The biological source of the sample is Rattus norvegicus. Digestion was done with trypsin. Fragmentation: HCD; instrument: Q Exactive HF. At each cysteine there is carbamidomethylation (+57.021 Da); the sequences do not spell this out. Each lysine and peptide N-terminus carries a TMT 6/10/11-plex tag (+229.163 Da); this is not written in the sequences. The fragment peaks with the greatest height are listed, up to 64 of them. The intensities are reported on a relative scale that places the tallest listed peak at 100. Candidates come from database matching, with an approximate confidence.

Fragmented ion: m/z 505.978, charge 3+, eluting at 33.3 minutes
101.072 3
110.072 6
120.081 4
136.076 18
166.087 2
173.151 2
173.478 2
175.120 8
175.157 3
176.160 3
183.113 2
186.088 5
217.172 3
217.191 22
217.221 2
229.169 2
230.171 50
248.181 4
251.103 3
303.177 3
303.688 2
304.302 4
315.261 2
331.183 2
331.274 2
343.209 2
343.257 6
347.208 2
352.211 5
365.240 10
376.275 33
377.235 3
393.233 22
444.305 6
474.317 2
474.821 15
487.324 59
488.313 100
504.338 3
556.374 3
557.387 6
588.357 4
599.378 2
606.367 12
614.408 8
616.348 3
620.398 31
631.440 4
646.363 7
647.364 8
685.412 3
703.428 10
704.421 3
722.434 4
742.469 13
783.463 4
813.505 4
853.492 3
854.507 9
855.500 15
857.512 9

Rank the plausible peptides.
ITIGQAPTEK
Confidence: very strong

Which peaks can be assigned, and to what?
Imm-Q 101.072, tag ion 230.171, y3^2 303.688, a1 315.261, y4-18^2 343.209, b1 343.257, y4^2 352.211, y1 376.275, b2 444.305, b3 557.387, y3-18 588.357, y3 606.367, b4 614.408, y4-18 685.412, y4 703.428, b5 742.469, b6 813.505

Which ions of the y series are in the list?
y1, y3 and y4.

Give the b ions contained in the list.
b1, b2, b3, b4, b5 and b6.

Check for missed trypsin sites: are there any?
Missed sites: 0.